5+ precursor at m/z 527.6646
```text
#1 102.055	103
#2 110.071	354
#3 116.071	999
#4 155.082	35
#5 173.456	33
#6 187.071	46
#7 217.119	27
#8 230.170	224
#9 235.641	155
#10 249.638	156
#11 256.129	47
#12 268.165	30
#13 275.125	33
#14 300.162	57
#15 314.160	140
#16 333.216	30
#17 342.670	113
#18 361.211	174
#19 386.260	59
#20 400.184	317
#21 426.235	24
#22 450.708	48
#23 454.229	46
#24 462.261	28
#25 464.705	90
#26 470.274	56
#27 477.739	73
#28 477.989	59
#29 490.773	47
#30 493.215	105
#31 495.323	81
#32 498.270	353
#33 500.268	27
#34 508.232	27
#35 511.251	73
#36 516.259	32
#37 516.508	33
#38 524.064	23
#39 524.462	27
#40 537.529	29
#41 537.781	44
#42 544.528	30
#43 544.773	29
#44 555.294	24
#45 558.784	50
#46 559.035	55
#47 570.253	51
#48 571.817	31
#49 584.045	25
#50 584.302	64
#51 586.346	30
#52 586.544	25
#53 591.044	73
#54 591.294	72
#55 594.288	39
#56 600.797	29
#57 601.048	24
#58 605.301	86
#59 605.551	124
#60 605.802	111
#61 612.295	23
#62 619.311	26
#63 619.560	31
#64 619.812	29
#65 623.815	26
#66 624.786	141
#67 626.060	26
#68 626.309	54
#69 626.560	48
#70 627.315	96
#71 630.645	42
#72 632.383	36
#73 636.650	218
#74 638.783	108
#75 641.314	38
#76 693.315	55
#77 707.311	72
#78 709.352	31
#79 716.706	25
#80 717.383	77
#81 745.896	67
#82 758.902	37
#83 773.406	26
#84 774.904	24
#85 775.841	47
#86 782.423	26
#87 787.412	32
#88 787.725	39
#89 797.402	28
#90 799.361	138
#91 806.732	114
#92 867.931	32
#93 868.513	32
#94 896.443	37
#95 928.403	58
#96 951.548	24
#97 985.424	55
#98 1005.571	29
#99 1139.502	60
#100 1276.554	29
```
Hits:
1) [TMT6plex]-MHEGDEGPGHHHK[TMT6plex]PGLGEGTP - firm, 99%
PTMs: a TMT 6/10/11-plex tag on the N-terminus and a TMT 6/10/11-plex tag on K13; Molecular formula: C107[13C]8H174N32[15N]2O35S; Explained intensity: 64%; Bonds covered: 15 of 20; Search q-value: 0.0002; Protein match: Protein S100-A9 (S100A9, P06702); Position in protein: 94-114; Taxon: Homo sapiens; Residues the ladder does not order: P8-G9, P14-E18
Peak identities: 102.055 = imm. E; 110.071 = imm. H; 116.071 = y1; 155.082 = internal GP; 187.071 = internal EG; 217.119 = y2; 230.170 = intact tag; 249.638 = b2^2; 256.129 = y3-18; 268.165 = internal PGL; 275.125 = internal HH; 314.160 = b3^2; 333.216 = a1; 342.670 = b4^2; 361.211 = b1; 400.184 = b5^2; 454.229 = internal PGLGE; 464.705 = b6^2; 470.274 = a2; 493.215 = b7^2; 495.323 = internal HK[TMT6plex]; 498.270 = b2; 511.251 = internal PGLGEG; 524.064 = parent-18^5; 570.253 = b9^2; 612.295 = y7-18; 627.315 = b3; 632.383 = internal HHK[TMT6plex]; 636.650 = b13^3; 638.783 = b10^2; 707.311 = b11^2; 709.352 = y8-18; 775.841 = b12^2; 787.725 = b18^3; 799.361 = b5; 806.732 = b19^3; 928.403 = b6; 985.424 = b7; 1139.502 = b9; 1276.554 = b10

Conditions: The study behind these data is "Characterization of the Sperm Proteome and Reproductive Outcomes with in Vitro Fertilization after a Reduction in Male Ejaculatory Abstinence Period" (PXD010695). Sampled organism(s): Homo sapiens. Recorded for this sample: material: sperm from semen; clinical group: normal. The digest was prepared with trypsin. Instrument = Orbitrap Fusion; fragmentation = HCD.